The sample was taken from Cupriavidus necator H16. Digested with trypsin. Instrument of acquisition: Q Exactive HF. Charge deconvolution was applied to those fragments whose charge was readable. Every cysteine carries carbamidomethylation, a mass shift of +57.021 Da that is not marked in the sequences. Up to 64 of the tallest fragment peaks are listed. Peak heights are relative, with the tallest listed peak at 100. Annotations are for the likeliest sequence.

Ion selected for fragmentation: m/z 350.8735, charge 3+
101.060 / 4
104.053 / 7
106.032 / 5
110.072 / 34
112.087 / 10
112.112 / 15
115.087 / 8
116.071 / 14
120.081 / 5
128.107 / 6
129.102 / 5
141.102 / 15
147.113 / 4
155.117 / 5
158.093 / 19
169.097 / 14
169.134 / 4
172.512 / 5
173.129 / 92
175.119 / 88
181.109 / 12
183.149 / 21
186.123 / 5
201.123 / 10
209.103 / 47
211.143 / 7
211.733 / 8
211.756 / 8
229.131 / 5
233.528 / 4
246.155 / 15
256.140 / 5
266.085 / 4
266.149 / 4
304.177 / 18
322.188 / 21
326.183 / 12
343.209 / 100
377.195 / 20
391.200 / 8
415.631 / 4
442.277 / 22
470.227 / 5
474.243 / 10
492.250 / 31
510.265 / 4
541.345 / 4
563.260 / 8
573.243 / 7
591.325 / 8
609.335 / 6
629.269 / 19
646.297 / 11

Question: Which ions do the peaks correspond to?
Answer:
m/z 175.119: y1 +R
m/z 246.155: y2 +A
m/z 343.209: y3 +P
m/z 442.277: y4 +V
m/z 541.345: y5 +V
m/z 209.103: b2 +HA
m/z 322.188: b3 +I
m/z 510.265: b5 +ST
m/z 609.335: b6 +V
m/z 158.093: y1-NH3
m/z 229.131: y2-NH3
m/z 326.183: y3-NH3
m/z 304.177: b3-H2O
m/z 591.325: b6-H2O
m/z 181.109: a2
m/z 141.102: int PA-CO
m/z 169.097: int PA
m/z 173.129: int IS-CO
m/z 201.123: int IS
m/z 110.072: imm H
m/z 112.087: imm R-NH3

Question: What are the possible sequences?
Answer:
* HAISTVVPAR - 99%

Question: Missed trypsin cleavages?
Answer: No site was missed.